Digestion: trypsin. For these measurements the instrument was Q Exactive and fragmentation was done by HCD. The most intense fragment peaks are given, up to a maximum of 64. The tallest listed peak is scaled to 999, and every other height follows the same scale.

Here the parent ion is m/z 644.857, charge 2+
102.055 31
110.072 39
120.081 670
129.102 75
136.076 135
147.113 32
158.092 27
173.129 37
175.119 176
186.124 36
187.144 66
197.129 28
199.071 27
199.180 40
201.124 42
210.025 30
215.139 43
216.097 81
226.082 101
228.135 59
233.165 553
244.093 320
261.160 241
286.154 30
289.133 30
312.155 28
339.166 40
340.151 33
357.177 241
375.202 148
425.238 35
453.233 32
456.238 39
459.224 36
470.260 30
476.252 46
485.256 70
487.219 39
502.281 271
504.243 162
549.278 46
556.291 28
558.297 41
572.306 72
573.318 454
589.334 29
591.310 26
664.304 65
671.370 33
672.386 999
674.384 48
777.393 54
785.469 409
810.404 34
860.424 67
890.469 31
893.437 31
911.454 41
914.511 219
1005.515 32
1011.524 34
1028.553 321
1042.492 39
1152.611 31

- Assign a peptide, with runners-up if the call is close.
  FLNEIVAPVMR (prob. 0.99)

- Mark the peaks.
  imm E 102.06
imm F 120.08
y1-NH3 158.09
y1 175.12
internal PV 197.13
internal NE-CO 216.10
internal NE-H2O 226.08
internal LN 228.14
a2 233.17
internal NE 244.09
b2 261.16
y2-NH3 289.13
internal LNE-H2O 339.17
internal LNE 357.18
b3 375.20
internal LNEI 470.26
a4 476.25
y4-NH3 485.26
b4-NH3 487.22
y4 502.28
b4 504.24
y5-NH3 556.29
y5 573.32
y6 672.39
y7 785.47
y8 914.51
y9-NH3 1011.52
y9 1028.55

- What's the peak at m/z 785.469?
  The signal at m/z 785.469 is annotated y7: the last 7 residues (IVAPVMR), charge 1+.

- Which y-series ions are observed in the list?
  y1, y4, y5, y6, y7, y8 and y9.